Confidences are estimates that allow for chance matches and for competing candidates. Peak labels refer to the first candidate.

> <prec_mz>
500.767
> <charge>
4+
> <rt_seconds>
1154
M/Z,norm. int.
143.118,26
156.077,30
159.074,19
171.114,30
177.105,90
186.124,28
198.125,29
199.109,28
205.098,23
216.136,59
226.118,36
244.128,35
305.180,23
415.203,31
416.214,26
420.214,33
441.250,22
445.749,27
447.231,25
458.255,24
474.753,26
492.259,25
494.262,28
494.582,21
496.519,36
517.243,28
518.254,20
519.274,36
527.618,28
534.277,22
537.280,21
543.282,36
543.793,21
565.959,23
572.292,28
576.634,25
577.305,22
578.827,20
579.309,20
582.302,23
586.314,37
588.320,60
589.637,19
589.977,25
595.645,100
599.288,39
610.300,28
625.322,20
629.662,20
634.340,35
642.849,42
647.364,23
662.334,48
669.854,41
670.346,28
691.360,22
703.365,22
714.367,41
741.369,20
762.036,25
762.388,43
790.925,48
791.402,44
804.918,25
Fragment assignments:
159.07: y2-18
198.13: b2-18
199.11: b2-17
216.14: b2
305.18: y3
420.21: y4
445.75: y8^2
494.26: y9-18^2
496.52: precursor-17^4
517.24: b6-17
519.27: y5
527.62: b15^3
534.28: b6
565.96: b16^3
576.63: y16^3
579.31: y11-18^2
588.32: y11^2
595.65: y17^3
647.36: y6
669.85: y12^2
762.39: y7
790.93: b15^2
Sequences that fit:
1. SKGFGGKYGIDKDKVDKSA (high, 99%)
Modifications: none
Chemical formula: C88H142N24O29
Share of listed intensity explained: 39%
Backbone bonds with an ion: 11 of 18
Neutral mass: 1999.039 Da
Residues the ladder does not order: S1-K2, F4-G6, G9-D11, K17-A19

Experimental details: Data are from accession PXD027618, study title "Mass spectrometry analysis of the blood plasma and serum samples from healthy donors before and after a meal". The sample material stems from Homo sapiens. Healthy donors gave serum before a meal and 3, 5, 7 and 9 h after a meal to follow how microbiota-derived (non-human) peptides in the bloodstream change over time after food intake. Serum peptidomes were searched against a combined human and human-microbiota protein database. Sample details: material: blood serum; clinical group: healthy; extract: endogenous peptides (below 10 kDa ultrafiltrate, C18 desalted). A protease was not used on the sample before the peptides were measured. MS instrument: Q Exactive HF.